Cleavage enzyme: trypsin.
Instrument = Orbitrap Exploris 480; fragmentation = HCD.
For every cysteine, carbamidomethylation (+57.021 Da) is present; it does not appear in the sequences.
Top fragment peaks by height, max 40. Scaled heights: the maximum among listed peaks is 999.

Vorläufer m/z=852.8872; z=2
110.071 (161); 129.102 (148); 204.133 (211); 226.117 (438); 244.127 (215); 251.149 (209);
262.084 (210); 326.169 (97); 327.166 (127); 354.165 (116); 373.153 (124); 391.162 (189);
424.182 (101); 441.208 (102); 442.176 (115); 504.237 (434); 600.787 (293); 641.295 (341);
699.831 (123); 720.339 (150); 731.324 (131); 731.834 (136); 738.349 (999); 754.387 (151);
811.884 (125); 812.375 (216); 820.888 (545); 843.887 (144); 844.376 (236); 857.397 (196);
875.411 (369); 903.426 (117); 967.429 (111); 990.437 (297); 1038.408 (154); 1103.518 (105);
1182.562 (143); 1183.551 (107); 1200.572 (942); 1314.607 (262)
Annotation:
immonium H 110.071
y1-H2O 129.102
y2 204.133
b3-H2O 226.117
b3 244.127
int(M[Oxidation]N) 262.084
int(PID) 326.169
b4-CH4SO 327.166
b4-H2O 373.153
b4 391.162
b5-CH4SO 441.208
y6 504.237
y12++ 600.787
y7 641.295
y8-H2O 720.339
y14++ 731.324
y8 738.349
prec-CH4SO++ 820.888
prec-H2O++ 843.887
prec-NH3++ 844.376
y9-H2O 857.397
y9 875.411
b9-CH4SO 903.426
b9 967.429
y10 990.437
y11 1103.518
y12-H2O 1182.562
y12-NH3 1183.551
y12 1200.572
y13 1314.607
Rank 1: GSVM[Oxidation]NPIDHPHGGGEGK 99%
Mods: oxidation on M4
Formula: C70H109N23O25S
Monoisotopic mass: 1703.7686 Da
Precursor mass error: -5.1 ppm
Intensity explained: 85%
Bonds covered: 10 of 16
Order taken from the database: G1-V3, G12-E15, G16-K17